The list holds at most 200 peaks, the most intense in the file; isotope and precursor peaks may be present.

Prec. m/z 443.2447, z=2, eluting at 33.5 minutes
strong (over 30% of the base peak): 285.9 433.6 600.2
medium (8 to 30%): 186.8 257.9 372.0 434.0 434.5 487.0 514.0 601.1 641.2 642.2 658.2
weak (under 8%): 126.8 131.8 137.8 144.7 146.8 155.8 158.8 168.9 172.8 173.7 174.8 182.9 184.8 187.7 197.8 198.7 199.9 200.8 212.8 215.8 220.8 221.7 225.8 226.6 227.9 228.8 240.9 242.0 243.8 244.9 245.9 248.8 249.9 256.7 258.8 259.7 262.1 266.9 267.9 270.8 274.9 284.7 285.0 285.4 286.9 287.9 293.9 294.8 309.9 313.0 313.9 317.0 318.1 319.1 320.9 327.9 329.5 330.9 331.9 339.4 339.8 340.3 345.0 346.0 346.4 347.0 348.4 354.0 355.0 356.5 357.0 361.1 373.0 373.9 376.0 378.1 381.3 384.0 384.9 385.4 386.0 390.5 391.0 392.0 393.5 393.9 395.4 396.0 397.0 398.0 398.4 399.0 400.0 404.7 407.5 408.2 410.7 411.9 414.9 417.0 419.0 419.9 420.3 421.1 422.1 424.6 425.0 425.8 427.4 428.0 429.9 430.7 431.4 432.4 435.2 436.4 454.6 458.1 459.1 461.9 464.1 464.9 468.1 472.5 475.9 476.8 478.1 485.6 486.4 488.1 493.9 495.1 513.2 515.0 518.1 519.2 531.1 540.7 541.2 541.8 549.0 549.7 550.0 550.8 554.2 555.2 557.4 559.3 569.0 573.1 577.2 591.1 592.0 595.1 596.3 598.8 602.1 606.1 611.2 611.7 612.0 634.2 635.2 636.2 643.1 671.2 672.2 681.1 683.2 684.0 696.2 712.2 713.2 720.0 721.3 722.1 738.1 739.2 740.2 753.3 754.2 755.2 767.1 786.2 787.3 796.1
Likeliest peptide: VWIDPQK [almost certain]
Elemental formula: C42H64N10O11 | Calculated monoisotopic mass: 884.4756 Da | Precursor mass error: -0.9 ppm | Matched intensity: 44% | Cleavages seen: 6 of 6 | Stretches of unproven order: none
Fragment annotation: a2 or y2-NH3 = 257.9 | b2 = 285.9 | y3 = 372.0 | y3 iso1 = 373.0 | y6++ = 393.5 | b3 = 399.0 | precursor-H2O++ = 434.0 | y4 = 487.0 | y4 iso1 = 488.1 | b4 = 514.0 | b4 iso1 = 515.0 | y5 = 600.2 | y5 iso1 = 601.1 | b5 = 611.2 | b6 = 739.2 | y6 = 786.2 | y6 iso1 = 787.3

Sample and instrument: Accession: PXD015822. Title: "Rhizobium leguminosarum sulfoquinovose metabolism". This sample is of Rhizobium cf. leguminosarum origin. Experimental condition: material: whole cell lysate; treatment: sulfoquinovose. The protease here was trypsin. Recorded with CID fragmentation (instrument: LTQ Orbitrap Elite). The fragment scans are low resolution (about ±0.5 m/z).